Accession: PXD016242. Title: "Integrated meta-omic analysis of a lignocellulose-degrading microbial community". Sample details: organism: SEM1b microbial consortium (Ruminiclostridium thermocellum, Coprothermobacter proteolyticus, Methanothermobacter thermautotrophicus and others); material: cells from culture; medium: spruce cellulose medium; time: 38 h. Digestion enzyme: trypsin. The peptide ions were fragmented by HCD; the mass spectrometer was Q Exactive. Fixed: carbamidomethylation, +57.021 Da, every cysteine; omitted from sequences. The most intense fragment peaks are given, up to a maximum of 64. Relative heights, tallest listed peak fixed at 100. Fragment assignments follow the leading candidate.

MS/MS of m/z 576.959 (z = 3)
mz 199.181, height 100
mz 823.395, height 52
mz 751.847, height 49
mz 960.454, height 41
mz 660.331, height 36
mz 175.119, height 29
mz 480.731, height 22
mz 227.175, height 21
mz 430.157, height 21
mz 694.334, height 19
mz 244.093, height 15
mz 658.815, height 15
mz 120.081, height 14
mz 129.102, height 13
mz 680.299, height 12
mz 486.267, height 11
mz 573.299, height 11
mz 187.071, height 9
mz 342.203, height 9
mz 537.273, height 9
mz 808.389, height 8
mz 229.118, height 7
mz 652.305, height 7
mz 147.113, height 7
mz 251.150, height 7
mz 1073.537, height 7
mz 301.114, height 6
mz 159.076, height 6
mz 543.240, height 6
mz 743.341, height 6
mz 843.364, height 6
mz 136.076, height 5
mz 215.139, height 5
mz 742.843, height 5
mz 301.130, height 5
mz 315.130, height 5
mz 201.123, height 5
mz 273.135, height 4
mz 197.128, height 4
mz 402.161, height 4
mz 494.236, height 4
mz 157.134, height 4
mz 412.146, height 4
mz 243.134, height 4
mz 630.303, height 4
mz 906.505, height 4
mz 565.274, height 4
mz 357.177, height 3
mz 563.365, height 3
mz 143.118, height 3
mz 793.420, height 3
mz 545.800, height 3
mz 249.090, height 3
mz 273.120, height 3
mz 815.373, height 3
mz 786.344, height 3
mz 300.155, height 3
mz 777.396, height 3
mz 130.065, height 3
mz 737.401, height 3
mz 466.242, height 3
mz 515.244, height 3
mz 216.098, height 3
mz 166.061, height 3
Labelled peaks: 175.119 is y1, 486.267 is y4, 573.299 is y5, 660.331 is y6, 823.395 is y7, 960.454 is y8, 480.731 is y8(2+), 1073.537 is y9, 537.273 is y9(2+), 630.303 is y11(2+), 658.815 is y12(2+), 694.334 is y13(2+), 751.847 is y14(2+), 808.389 is y15(2+), 227.175 is b2, 342.203 is b3, 273.120 is y2-NH3, 742.843 is y14-H2O(2+), 743.341 is y14-NH3(2+), 199.181 is a2, 159.076 is int. DA-CO, 187.071 is int. DA, 197.128 is int. PV, 201.123 is int. ID-CO, 215.139 is int. EI-CO, 229.118 is int. ID, 243.134 is int. EI, 244.093 is int. DAG, 251.150 is int. IH, 273.135 is int. HY-CO, 300.155 is int. IDA, 301.114 is int. DAGG, 301.130 is int. HY, 315.130 is int. AGGE, 357.177 is int. IDAG, 136.076 is Y immonium
Putative IDs:
#1 IIDAGGEIHYSSPVDR (high, 99%)
Mods: none | Calculated mass: 1727.8479 Da | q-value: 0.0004 | From protein: Amine oxidase (Cthe_2149, A3DHC3) | Residues: 210-225 | Measured neutral mass: 1727.855 Da | Order not fixed by the main ion series: G6-E7, P13-D15